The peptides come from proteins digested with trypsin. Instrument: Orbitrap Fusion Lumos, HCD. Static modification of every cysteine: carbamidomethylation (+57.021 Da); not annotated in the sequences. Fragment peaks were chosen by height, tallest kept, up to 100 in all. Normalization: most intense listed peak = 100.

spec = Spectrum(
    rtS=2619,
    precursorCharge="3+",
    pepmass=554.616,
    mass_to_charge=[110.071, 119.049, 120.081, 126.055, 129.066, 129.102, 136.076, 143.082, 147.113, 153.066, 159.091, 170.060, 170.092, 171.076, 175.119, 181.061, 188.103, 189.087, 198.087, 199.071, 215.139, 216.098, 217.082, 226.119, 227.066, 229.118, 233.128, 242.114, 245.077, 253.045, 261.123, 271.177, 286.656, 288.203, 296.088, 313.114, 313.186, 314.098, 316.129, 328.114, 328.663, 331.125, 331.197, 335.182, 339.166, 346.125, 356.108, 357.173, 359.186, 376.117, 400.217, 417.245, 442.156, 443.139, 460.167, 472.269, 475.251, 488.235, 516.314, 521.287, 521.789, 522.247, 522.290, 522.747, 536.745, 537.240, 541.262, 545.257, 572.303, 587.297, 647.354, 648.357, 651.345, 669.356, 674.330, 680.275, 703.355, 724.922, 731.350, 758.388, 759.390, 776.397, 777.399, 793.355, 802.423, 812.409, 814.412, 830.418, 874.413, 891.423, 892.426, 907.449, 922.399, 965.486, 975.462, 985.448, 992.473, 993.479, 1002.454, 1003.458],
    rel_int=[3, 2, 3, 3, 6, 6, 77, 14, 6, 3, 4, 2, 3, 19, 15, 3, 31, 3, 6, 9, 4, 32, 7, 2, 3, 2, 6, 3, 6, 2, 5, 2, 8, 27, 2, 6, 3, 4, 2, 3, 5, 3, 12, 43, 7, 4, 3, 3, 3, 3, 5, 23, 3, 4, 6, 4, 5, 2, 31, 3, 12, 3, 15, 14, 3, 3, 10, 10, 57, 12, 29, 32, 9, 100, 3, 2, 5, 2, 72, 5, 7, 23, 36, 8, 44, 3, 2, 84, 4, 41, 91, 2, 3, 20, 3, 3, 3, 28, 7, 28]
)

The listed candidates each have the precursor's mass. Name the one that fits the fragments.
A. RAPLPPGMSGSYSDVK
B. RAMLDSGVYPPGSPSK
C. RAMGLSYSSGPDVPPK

The answer is B.

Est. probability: 0.99
Interpreted peaks: 129.102 y1-H2O+, 136.076 imm Y, 147.113 y1+, 229.118 internal-LD, 233.128 internal-YP-CO, 242.114 internal-PGS, 261.123 internal-YP, 286.656 y6++, 313.186 y3-H2O+, 328.663 b6-H2O++, 331.197 y3+, 335.182 y7++, 339.166 internal-PPGS, 357.173 b7-H2O++, 359.186 b3+, 400.217 y4-H2O+, 472.269 b4+, 475.251 y5+, 488.235 b9-H2O++, 572.303 y6+, 587.297 b5+, 651.345 y7-H2O+, 669.356 y7+, 674.330 b6+, 703.355 a7+, 731.350 b7+, 802.423 a8+, 812.409 b8-H2O+, 814.412 y8-H2O+, 830.418 b8+, 965.486 a9+, 975.462 b9-H2O+, 993.479 b9+
Likely co-fragmented peptide: NTDEMVELR (2+, m/z 553.76): 175.119 y1+, 216.098 b2+, 288.203 y2+, 331.125 b3+, 417.245 y3+, 460.167 b4+, 516.314 y4+, 647.354 y5+, 776.397 y6+, 891.423 y7+, 992.473 y8+